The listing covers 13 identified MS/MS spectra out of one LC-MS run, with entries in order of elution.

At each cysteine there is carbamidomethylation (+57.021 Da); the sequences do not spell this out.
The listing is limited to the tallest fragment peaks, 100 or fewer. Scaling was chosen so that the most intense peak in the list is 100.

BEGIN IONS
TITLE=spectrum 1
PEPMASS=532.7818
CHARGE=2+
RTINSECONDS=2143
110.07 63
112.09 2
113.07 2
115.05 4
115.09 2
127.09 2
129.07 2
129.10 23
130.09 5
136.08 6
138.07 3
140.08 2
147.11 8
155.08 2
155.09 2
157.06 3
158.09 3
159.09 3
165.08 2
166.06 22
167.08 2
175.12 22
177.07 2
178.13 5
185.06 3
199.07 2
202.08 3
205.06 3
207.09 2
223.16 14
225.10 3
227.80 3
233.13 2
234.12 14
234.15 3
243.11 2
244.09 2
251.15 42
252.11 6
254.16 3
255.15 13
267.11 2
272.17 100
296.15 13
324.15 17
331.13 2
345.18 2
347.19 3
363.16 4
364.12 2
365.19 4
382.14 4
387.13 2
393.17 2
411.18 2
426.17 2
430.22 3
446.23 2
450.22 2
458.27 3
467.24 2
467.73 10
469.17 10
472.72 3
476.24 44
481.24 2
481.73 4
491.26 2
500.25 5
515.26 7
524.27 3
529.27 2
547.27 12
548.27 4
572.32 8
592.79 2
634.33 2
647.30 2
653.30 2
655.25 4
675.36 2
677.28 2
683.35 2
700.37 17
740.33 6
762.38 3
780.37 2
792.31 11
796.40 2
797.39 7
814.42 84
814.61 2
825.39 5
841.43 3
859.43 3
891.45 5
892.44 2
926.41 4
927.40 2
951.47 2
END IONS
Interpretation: LHNQNSVPR
Assignment confidence: very strong
Modifications: none
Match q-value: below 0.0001
Species: Mus musculus
Measured neutral mass: 1063.549 Da
Residues the ladder does not order: S6-V7
Peak labels:
175.12	y1
272.17	y2
458.27	y4
572.32	y5
700.37	y6
814.42	y7
476.24	y8 2+
251.15	b2
365.19	b3
158.09	y1-NH3
254.16	y2-H2O
255.15	y2-NH3
683.35	y6-NH3
796.40	y7-H2O
797.39	y7-NH3
467.24	y8-H2O 2+
467.73	y8-NH3 2+
223.16	a2
524.27	precursor-NH3 2+
202.08	internal NS
243.11	internal NQ
252.11	internal HN
110.07	immonium H
112.09	immonium R-NH3
Probably co-isolated: HWSHEDPR, 2+, precursor 532.24. Ions: b2 324.15, y5 653.30, y6 740.33, b6 792.31, y7 926.41

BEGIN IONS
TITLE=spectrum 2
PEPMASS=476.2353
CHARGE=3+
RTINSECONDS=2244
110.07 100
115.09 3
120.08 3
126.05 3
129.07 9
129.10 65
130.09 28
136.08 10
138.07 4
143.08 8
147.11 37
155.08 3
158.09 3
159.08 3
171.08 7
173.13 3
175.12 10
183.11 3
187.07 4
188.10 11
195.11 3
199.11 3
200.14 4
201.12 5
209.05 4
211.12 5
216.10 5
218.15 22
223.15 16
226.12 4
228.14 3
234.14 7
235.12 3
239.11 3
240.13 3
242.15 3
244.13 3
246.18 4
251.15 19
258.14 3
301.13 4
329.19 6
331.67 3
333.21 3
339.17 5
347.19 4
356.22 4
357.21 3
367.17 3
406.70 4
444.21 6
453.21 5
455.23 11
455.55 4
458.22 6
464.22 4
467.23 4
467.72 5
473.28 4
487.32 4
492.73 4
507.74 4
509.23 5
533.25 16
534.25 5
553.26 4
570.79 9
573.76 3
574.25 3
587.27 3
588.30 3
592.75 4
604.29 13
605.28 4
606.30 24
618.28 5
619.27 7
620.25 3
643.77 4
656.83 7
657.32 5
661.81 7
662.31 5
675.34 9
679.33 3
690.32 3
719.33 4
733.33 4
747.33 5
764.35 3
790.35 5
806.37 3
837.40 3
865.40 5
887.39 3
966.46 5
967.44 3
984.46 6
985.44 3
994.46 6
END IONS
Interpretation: NTARPPGEAGEEAK
Assignment confidence: very strong
Modifications: none
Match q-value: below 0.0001
Species: Mus musculus
Measured neutral mass: 1425.684 Da
Residues the ladder does not order: G10-E11
Peak labels:
147.11	y1
218.15	y2
347.19	y3
533.25	y5
604.29	y6
733.33	y7
367.17	y7 2+
790.35	y8
887.39	y9
444.21	y9 2+
984.46	y10
492.73	y10 2+
570.79	y11 2+
606.30	y12 2+
656.83	y13 2+
216.10	b2
605.28	b12 2+
129.10	y1-H2O
130.09	y1-NH3
200.14	y2-H2O
201.12	y2-NH3
329.19	y3-H2O
458.22	y4-H2O
587.27	y6-NH3
966.46	y10-H2O
967.44	y10-NH3
339.17	b7-NH3 2+
806.37	b8-NH3
467.23	b10-H2O 2+
467.72	b10-NH3 2+
188.10	a2
509.23	internal PPGEAG

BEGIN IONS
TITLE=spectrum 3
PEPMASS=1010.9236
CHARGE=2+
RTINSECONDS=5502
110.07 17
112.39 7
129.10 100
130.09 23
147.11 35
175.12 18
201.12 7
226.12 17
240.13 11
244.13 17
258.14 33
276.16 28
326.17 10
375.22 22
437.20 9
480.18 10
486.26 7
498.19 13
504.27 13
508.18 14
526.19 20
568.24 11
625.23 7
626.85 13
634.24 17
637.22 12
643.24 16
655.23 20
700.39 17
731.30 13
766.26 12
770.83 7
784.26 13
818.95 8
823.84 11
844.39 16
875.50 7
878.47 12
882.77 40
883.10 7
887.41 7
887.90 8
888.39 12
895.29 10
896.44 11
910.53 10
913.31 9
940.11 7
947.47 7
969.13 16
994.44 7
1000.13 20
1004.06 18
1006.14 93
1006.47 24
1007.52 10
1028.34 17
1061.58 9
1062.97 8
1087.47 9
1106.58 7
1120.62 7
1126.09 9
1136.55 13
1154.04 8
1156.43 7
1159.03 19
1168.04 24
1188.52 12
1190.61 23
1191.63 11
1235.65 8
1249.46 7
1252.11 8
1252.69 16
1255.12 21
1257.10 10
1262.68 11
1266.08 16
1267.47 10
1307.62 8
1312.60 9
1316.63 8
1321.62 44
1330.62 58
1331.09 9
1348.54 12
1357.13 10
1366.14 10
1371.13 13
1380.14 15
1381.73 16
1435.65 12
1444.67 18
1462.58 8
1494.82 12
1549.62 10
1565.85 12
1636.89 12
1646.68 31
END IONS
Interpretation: MDKPSNCTNELYMMMR
Assignment confidence: strong
Modifications: only the fixed ones
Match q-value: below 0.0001
Species: Mus musculus
Measured neutral mass: 2019.833 Da
Residues the ladder does not order: M1-D2, N9-E10
Peak labels:
175.12	y1
437.20	y3
568.24	y4
731.30	y5
844.39	y6
1087.47	y8
1188.52	y9
1348.54	y10
1462.58	y11
1549.62	y12
1646.68	y13
823.84	y13 2+
887.90	y14 2+

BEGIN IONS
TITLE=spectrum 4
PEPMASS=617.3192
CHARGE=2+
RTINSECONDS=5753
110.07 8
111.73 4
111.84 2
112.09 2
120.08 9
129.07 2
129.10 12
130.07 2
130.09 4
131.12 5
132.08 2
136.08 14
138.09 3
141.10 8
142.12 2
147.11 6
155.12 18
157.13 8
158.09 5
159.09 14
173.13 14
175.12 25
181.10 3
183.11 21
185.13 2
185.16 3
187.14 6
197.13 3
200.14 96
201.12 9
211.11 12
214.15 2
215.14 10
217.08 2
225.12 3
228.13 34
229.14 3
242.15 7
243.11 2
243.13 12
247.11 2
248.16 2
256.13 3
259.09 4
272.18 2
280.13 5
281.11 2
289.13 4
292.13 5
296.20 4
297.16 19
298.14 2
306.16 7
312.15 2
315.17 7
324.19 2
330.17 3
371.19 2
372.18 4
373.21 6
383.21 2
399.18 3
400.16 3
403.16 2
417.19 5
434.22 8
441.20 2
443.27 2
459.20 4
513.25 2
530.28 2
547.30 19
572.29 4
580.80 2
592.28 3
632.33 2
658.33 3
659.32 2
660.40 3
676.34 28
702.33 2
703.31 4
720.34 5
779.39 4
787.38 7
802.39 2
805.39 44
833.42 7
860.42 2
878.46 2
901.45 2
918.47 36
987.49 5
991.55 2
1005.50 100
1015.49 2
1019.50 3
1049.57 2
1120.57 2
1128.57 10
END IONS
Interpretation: NLSLEELQMR via the M+1 peak
Assignment confidence: strong
Modifications: none
Measured neutral mass: 1232.624 Da (M+1 peak)
Residues the ladder does not order: N1-L2
Peak labels:
175.12	y1
306.16	y2
434.22	y3
547.30	y4
676.34	y5
805.39	y6
918.47	y7
1005.50	y8
228.13	b2
315.17	b3
158.09	y1-NH3
289.13	y2-NH3
417.19	y3-NH3
530.28	y4-NH3
658.33	y5-H2O
659.32	y5-NH3
787.38	y6-H2O
901.45	y7-NH3
987.49	y8-H2O
211.11	b2-NH3
297.16	b3-H2O
298.14	b3-NH3
200.14	a2
173.13	internal LS-CO
183.11	internal LS-H2O
201.12	internal LS
214.15	internal LQ-CO
215.14	internal LE-CO
225.12	internal LE-H2O
242.15	internal LQ
243.13	internal LE
259.09	internal EE
312.15	internal SLE-H2O
330.17	internal SLE
371.19	internal ELQ
372.18	internal LEE
112.09	immonium R-NH3

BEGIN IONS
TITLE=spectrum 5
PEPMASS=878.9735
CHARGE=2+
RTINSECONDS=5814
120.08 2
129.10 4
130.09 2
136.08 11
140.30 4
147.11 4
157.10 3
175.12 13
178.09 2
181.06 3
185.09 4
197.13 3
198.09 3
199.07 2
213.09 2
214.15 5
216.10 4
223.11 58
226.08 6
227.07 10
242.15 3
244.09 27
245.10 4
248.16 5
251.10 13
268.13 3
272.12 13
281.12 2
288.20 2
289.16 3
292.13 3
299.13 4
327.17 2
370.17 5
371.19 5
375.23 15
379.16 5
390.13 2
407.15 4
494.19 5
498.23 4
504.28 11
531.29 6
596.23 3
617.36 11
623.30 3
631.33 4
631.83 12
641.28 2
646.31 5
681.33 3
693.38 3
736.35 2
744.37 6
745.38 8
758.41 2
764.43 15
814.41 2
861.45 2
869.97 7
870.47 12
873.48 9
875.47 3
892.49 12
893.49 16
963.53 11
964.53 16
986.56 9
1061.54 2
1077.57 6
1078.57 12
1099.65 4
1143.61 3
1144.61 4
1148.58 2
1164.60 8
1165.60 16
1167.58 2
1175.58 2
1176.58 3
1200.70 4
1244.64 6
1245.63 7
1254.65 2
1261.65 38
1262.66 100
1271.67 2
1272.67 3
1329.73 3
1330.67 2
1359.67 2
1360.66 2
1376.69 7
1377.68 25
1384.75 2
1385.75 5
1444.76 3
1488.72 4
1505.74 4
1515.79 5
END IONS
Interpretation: QLADETLLKVDLENR
Assignment confidence: strong
Modifications: none
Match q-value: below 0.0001
Species: Mus musculus
Measured neutral mass: 1755.932 Da
Residues the ladder does not order: Q1-L2, L12-E13
Peak labels:
175.12	y1
289.16	y2
531.29	y4
646.31	y5
745.38	y6
873.48	y7
986.56	y8
1099.65	y9
1200.70	y10
1329.73	y11
1444.76	y12
1515.79	y13
758.41	y13 2+
242.15	b2
641.28	b6-NH3
214.15	a2
869.97	precursor-H2O 2+
870.47	precursor-NH3 2+
Probably co-isolated: SYQDPSNAQFLESIR, 2+, precursor 877.92. Ions: b2 251.10, y2 288.20, y3 375.23, b3 379.16, b4 494.19, y4 504.28, y5 617.36, y6 764.43, y7 892.49, y8 963.53, y9 1077.57, y10 1164.60, y11 1261.65, y12 1376.69

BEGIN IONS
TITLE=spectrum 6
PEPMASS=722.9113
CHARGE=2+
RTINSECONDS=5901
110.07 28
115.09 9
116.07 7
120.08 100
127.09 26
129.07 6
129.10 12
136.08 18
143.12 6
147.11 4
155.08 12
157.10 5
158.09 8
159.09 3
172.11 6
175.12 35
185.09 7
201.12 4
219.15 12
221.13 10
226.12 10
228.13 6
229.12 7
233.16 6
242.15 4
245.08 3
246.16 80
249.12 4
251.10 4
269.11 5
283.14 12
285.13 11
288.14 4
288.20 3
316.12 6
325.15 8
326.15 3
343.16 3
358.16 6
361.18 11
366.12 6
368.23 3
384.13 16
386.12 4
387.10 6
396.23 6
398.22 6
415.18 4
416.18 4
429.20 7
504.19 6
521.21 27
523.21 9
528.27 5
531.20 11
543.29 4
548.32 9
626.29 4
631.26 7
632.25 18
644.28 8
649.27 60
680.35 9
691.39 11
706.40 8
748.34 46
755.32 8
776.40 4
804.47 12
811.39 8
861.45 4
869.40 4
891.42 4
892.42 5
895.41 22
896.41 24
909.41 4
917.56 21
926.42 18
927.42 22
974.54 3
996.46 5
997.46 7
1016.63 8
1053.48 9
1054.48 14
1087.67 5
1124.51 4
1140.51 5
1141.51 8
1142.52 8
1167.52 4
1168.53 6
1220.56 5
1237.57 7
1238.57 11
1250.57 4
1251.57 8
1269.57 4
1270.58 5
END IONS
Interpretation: IDEAVLITWTKR
Assignment confidence: strong
Modifications: none
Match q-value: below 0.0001
Species: Mus musculus
Measured neutral mass: 1443.808 Da
Residues the ladder does not order: I1-D2, T8-K11
Peak labels:
175.12	y1
691.39	y5
804.47	y6
917.56	y7
1016.63	y8
1087.67	y9
229.12	b2
358.16	b3
429.20	b4
528.27	b5
158.09	y1-NH3
201.12	a2
159.09	immonium W
Probably co-isolated: GPQLFHMDPSGTFVQCDAR, 3+, precursor 721.66. Ions: b2 155.08, y2 246.16, b3 283.14, y3 361.18, b4 396.23, y4 521.21, b5 543.29, y5 649.27, b6 680.35, y6 748.34, y7 895.41, b8 926.42, y8 996.46, y9 1053.48, y10 1140.51, y11 1237.57

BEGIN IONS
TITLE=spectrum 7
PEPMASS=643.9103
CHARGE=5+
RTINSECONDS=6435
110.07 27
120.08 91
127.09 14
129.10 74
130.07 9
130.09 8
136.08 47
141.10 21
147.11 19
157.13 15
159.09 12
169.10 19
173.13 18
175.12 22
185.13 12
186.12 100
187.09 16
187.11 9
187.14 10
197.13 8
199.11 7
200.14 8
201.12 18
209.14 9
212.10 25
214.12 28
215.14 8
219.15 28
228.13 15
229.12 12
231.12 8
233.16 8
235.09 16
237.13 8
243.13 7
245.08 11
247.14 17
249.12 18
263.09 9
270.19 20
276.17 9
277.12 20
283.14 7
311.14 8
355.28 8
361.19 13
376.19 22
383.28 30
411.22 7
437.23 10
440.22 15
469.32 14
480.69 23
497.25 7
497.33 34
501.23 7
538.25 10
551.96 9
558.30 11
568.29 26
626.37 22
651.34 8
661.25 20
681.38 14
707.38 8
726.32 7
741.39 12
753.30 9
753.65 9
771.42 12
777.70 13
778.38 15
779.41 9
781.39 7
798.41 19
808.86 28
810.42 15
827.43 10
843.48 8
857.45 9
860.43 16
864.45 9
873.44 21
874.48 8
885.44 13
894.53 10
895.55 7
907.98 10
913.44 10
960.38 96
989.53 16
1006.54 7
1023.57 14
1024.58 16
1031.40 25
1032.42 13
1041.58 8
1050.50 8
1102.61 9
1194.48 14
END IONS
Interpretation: RILNEDGSPNLDFKPEDQPHFDIKDEF
Assignment confidence: strong
Modifications: none
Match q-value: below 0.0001
Species: Mus musculus
Measured neutral mass: 3214.515 Da
Residues the ladder does not order: R1-I2, P9-K14, P15-P19, F21-D22, K24-F27
Peak labels:
538.25	y4
651.34	y5
913.44	y7
1050.50	y8
808.86	y13 2+
777.70	y19 3+
270.19	b2
383.28	b3
497.33	b4
626.37	b5
741.39	b6
798.41	b7
885.44	b8
277.12	y2-H2O
127.09	b2-NH3 2+
781.39	b7-NH3
355.28	a3
857.45	a8
376.19	internal LDF
110.07	immonium H
120.08	immonium F

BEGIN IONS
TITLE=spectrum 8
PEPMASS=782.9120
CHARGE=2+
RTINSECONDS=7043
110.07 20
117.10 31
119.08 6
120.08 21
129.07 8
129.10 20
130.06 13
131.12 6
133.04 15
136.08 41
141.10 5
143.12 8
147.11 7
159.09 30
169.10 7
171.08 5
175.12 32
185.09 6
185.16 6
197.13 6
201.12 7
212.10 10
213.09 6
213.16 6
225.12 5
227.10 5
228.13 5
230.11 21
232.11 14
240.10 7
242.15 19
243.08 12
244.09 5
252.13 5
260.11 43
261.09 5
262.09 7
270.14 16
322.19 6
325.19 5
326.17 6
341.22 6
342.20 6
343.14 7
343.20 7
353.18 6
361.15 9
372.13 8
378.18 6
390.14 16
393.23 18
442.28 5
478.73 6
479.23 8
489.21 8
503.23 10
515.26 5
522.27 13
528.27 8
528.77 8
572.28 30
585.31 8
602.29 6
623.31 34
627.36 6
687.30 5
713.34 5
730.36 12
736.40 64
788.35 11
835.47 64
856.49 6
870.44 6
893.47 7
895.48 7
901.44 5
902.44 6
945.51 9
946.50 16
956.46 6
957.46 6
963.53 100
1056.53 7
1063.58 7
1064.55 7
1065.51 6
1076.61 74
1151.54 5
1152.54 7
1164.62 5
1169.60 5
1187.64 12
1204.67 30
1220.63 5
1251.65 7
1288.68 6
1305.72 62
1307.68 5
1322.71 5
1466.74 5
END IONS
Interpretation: VCTQLQVLTEAFR
Assignment confidence: very strong
Modifications: only the fixed ones
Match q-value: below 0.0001
Species: Mus musculus
Measured neutral mass: 1563.809 Da
Residues the ladder does not order: V1-C2
Peak labels:
175.12	y1
322.19	y2
393.23	y3
522.27	y4
623.31	y5
736.40	y6
835.47	y7
963.53	y8
1076.61	y9
1204.67	y10
1305.72	y11
260.11	b2
361.15	b3
489.21	b4
602.29	b5
730.36	b6
945.51	y8-H2O
946.50	y8-NH3
1187.64	y10-NH3
1288.68	y11-NH3
343.14	b3-H2O
232.11	a2
185.16	internal VL-CO
212.10	internal TQ-H2O
213.16	internal VL
228.13	internal QV
230.11	internal TQ
242.15	internal QL
262.09	internal CT
325.19	internal TQL-H2O
341.22	internal LQV
343.20	internal TQL
372.13	internal CTQ-H2O
390.14	internal CTQ
503.23	internal CTQL
120.08	immonium F
133.04	immonium C(cam)
Probably co-isolated: LLHHNDPEVLADSCWAISYLTDGPNER, 4+, precursor 781.37. Ions: y4 515.26, y5 572.28, y6 687.30, y7 788.35, y8 901.44, b8 956.46, y10 1151.54

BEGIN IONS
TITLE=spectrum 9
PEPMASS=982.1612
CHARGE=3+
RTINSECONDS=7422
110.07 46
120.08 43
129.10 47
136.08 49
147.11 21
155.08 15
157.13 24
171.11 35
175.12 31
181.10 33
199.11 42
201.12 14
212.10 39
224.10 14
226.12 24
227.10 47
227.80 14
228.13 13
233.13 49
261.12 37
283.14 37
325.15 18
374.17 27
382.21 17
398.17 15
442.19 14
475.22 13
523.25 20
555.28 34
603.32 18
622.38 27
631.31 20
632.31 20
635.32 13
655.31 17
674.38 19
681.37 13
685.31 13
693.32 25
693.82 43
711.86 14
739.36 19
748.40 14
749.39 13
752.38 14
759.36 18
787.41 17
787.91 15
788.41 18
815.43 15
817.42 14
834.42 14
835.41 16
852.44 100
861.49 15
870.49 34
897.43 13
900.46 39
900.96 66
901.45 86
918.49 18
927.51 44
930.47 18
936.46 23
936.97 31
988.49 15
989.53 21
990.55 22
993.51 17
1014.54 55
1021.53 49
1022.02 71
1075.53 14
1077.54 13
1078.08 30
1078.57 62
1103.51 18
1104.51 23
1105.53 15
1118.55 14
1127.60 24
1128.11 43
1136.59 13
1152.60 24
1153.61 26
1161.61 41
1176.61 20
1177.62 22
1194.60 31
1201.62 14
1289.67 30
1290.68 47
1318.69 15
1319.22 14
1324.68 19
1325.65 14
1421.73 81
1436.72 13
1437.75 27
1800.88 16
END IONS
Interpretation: TPVPETNIPGSTPTMPYFSGPVADDLIK
Assignment confidence: strong
Modifications: none
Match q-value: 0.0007
Species: Mus musculus
Measured neutral mass: 2943.462 Da
Residues the ladder does not order: T1-P2, V3-N7, P9-T12, P13-M15, P21-V22, A23-I27
Peak labels:
147.11	y1
674.38	y6
870.49	y8
927.51	y9
1014.54	y10
1161.61	y11
1324.68	y12
1421.73	y13
199.11	b2
739.36	b7
852.44	b8
1194.60	b12
129.10	y1-H2O
181.10	b2-H2O
835.41	b8-NH3
1075.53	b11-H2O
171.11	a2
382.21	internal NIPG
555.28	internal PETNI
120.08	immonium F
136.08	immonium Y

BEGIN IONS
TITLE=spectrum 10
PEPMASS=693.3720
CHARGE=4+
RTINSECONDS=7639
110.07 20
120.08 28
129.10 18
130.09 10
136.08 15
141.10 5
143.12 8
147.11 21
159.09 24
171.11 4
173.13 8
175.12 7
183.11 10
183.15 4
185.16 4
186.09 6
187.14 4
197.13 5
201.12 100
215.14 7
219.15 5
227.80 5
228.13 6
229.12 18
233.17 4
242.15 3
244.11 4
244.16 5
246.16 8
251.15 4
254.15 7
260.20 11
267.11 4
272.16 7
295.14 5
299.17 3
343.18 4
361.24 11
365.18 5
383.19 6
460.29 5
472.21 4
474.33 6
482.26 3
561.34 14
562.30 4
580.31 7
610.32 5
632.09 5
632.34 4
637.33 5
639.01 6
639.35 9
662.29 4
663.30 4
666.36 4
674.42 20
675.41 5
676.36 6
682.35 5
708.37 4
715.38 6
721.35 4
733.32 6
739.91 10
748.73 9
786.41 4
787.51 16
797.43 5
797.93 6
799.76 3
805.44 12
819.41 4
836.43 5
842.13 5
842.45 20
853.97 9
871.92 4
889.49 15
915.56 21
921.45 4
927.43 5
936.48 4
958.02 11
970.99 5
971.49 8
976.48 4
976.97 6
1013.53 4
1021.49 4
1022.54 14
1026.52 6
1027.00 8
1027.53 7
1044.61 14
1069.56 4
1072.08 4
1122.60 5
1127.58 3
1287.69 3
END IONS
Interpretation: DLQGLTVEHAIDSFREGETVVLTLK
Assignment confidence: very strong
Modifications: none
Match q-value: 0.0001
Species: Mus musculus
Measured neutral mass: 2769.459 Da
Residues the ladder does not order: D1-L2, G4-L5, S13-V21
Peak labels:
147.11	y1
260.20	y2
361.24	y3
474.33	y4
739.91	y13 2+
797.43	y14 2+
853.97	y15 2+
889.49	y16 2+
958.02	y17 2+
639.01	y17 3+
1022.54	y18 2+
1072.08	y19 2+
1122.60	y20 2+
748.73	y20 3+
805.44	y22 3+
229.12	b2
129.10	y1-H2O
130.09	y1-NH3
1013.53	y18-H2O 2+
610.32	b6-H2O
976.48	b9-NH3
580.31	b11-H2O 2+
201.12	a2
143.12	internal GL-CO
171.11	internal GL
186.09	internal QG
187.14	internal LT-CO
197.13	internal LT-H2O
215.14	internal LT
242.15	internal LQ
254.15	internal GLT-H2O
267.11	internal EH
272.16	internal GLT
299.17	internal LQG
472.21	internal REGE
110.07	immonium H
120.08	immonium F
639.35	y17 3+ isotope
797.93	y14 2+ isotope

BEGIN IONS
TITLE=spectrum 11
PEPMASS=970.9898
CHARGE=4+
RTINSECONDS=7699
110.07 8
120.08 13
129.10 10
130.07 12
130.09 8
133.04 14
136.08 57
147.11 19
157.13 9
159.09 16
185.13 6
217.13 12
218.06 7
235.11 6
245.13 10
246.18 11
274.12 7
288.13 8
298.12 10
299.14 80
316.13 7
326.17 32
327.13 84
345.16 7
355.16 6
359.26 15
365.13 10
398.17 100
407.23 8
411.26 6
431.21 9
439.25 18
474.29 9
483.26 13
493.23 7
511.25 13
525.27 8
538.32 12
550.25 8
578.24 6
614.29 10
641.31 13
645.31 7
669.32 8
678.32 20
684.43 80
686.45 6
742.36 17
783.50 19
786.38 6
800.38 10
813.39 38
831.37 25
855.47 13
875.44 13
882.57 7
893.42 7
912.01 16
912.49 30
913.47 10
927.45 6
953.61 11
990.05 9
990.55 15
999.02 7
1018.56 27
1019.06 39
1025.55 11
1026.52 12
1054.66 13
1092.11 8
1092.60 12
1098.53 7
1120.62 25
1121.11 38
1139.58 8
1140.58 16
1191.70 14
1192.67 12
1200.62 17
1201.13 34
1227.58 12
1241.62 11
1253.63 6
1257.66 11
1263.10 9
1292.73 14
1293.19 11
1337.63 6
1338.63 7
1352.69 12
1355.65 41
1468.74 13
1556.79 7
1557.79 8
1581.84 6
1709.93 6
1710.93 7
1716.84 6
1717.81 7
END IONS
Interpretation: EAHGLHGEPGLEQPFWVSSVAALLNTDLVATGSHNAR
Assignment confidence: very strong
Modifications: none
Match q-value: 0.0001
Species: Mus musculus
Measured neutral mass: 3879.930 Da
Residues the ladder does not order: E1-H6, G7-E8, P9-G10, P14-F15, S18-A22, L24-N25, L28-V29, G32-R37
Peak labels:
641.31	y6
742.36	y7
813.39	y8
1025.55	y10
1140.58	y11
1241.62	y12
1468.74	y14
1581.84	y15
999.02	y20 2+
645.31	b6
831.37	b8
493.23	b10 2+
1098.53	b11
1227.58	b12
614.29	b12 2+
1355.65	b13
678.32	b13 2+
800.38	b15 2+
893.42	b16 2+
1337.63	b13-H2O
669.32	b13-H2O 2+
355.16	internal EQP
431.21	internal PFW
525.27	internal PGLEQ
110.07	immonium H
120.08	immonium F
159.09	immonium W
1338.63	b13-H2O isotope
Probably co-isolated: YYALCGFGGVLSCGLTHTAVVPLDLVK, 3+, precursor 970.83. Ions: y1 147.11, y2 246.18, b2 327.13, y3 359.26, b3 398.17, y4 474.29, b4 511.25, y6 684.43, y7 783.50, y10 1054.66, y11 1191.70, y16 1709.93

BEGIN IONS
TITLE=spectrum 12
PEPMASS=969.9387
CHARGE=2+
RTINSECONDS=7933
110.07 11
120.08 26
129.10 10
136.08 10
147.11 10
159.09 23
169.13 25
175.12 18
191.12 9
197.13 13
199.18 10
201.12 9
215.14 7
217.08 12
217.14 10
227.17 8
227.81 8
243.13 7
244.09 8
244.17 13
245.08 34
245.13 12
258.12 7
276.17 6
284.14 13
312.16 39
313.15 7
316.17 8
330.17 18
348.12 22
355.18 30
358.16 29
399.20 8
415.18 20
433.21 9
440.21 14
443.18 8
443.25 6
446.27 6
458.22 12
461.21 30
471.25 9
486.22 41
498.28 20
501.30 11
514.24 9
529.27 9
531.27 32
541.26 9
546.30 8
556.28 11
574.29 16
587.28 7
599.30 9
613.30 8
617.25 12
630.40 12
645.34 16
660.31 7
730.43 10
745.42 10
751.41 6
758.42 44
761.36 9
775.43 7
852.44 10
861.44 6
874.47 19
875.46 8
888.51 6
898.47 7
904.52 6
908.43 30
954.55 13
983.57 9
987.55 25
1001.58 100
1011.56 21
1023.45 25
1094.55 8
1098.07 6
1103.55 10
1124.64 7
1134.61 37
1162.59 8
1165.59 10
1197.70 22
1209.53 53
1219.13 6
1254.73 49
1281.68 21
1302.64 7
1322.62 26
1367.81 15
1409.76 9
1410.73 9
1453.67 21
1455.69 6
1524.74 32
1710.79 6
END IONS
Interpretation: MPWAMIWDFTEPVCR
Assignment confidence: very strong
Modifications: only the fixed ones
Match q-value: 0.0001
Species: Mus musculus
Measured neutral mass: 1937.863 Da
Residues the ladder does not order: M1-W3, P12-C14
Peak labels:
175.12	y1
531.27	y4
660.31	y5
761.36	y6
908.43	y7
1023.45	y8
1209.53	y9
1322.62	y10
1453.67	y11
415.18	b3
486.22	b4
514.24	y4-NH3
458.22	a4
355.18	internal PWA
120.08	immonium F
159.09	immonium W
Probably co-isolated: AFPVDQFFLEDALAVTR, 2+, precursor 970.00. Ions: y2 276.17, b3 316.17, y4 446.27, y7 745.42, y8 874.47, y9 987.55, y10 1134.61, y11 1281.68

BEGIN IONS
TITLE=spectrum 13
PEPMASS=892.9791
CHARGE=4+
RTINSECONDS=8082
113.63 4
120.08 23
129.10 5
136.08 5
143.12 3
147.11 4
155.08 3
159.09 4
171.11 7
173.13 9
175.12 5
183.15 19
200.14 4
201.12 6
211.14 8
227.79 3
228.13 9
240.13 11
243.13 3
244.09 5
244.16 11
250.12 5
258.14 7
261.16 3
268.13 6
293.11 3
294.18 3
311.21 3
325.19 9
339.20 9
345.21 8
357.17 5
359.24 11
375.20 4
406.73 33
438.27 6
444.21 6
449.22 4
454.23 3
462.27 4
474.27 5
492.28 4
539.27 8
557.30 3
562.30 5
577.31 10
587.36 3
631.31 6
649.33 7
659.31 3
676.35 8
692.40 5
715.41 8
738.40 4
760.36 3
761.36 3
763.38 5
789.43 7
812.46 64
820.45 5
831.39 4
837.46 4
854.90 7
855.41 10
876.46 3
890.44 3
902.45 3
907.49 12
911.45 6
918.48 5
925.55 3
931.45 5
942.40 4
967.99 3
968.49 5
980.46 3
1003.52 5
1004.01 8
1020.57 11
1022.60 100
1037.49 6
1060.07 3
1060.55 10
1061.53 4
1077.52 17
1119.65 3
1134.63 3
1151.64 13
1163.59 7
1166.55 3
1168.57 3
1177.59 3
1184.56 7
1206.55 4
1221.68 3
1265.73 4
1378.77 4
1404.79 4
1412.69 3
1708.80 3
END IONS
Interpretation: NPILWNVADVVIKFPEEEAPSTVLSQSLFTPK
Assignment confidence: strong
Modifications: none
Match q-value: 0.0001
Species: Mus musculus
Measured neutral mass: 3567.887 Da
Residues the ladder does not order: N1-I3, W5-N6, A8-V11, I12-A19, P20-T22, S27-L28
Peak labels:
147.11	y1
244.16	y2
345.21	y3
492.28	y4
692.40	y6
820.45	y7
907.49	y8
1020.57	y9
1119.65	y10
1404.79	y13
325.19	b3
438.27	b4
738.40	b6
837.46	b7
1221.68	b11
129.10	y1-H2O
474.27	y4-H2O
587.36	y5-H2O
294.18	y5-H2O 2+
120.08	immonium F
159.09	immonium W
Probably co-isolated: VASVYESPGFFLNLEPIPGALDALR, 3+, precursor 892.47. Ions: b2 171.11, y1 175.12, b3 258.14, y3 359.24, y7 715.41, y8 812.46, y9 925.55, y10 1022.60, b10 1037.49, y11 1151.64, b11 1184.56, y13 1378.77

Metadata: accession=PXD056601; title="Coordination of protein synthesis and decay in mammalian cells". Sample origin: Mus musculus. Cleaved with trypsin. MS2 spectra: HCD, acquired on Orbitrap Exploris 480.